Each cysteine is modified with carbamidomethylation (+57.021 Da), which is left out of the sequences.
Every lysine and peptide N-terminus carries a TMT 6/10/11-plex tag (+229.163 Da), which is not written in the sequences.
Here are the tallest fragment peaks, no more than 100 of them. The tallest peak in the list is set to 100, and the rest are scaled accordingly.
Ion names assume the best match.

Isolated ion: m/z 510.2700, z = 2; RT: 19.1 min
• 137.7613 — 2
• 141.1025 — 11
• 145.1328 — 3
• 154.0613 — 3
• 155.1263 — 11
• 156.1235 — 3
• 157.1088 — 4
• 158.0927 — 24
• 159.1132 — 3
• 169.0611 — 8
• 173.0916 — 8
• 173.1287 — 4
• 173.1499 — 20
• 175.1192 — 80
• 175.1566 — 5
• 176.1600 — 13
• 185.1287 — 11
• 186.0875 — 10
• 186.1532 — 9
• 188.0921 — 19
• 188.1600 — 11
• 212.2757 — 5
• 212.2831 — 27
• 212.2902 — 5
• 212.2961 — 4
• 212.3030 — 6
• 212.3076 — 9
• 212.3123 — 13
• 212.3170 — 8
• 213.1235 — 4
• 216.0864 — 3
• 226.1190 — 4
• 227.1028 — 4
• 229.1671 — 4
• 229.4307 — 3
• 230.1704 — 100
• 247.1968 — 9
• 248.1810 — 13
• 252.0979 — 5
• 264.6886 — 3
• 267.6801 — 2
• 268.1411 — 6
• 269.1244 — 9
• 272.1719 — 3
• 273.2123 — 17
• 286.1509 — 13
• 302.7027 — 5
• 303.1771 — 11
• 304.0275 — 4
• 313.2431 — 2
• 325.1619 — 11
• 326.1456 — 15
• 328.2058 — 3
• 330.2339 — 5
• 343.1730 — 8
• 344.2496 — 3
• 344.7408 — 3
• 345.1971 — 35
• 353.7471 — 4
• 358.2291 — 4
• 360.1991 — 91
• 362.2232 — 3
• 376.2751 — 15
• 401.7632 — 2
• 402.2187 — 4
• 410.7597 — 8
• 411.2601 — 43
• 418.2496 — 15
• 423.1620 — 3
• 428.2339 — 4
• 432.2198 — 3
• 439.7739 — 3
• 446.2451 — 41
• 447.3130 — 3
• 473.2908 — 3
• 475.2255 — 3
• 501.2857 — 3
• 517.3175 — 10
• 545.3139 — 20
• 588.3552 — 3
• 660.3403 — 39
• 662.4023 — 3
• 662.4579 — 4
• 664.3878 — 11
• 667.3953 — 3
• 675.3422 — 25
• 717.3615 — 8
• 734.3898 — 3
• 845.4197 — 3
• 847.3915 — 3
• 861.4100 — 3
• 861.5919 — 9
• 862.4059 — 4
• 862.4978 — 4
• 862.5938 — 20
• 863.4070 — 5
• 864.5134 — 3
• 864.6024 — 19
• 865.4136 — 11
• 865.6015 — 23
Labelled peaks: [(175.1192, "y1"), (303.1771, "y2"), (360.1991, "y3"), (475.2255, "y4"), (675.3422, "y6"), (345.1971, "b1"), (446.2451, "b2"), (545.3139, "b3"), (660.3403, "b4"), (717.3615, "b5"), (845.4197, "b6"), (157.1088, "y1-H2O"), (158.0927, "y1-NH3"), (286.1509, "y2-NH3"), (343.1730, "y3-NH3"), (428.2339, "b2-H2O"), (418.2496, "a2"), (517.3175, "a3"), (230.1704, "tag ion")]
Best hit: DTVDGQR
ID confidence: 0.99
Theoretical neutral mass: 1018.5246 Da; Organism: Mus musculus; Precursor neutral mass: 1018.525 Da; Order not shown by the fragments: none

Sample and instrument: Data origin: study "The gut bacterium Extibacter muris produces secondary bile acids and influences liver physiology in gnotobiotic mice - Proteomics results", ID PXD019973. Sample species: Mus musculus. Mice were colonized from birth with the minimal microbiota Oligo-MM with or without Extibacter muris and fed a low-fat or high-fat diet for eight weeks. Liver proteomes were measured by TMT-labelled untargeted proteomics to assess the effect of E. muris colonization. Experimental condition: material: liver. The proteins had been digested by trypsin. Spectra from Q Exactive HF.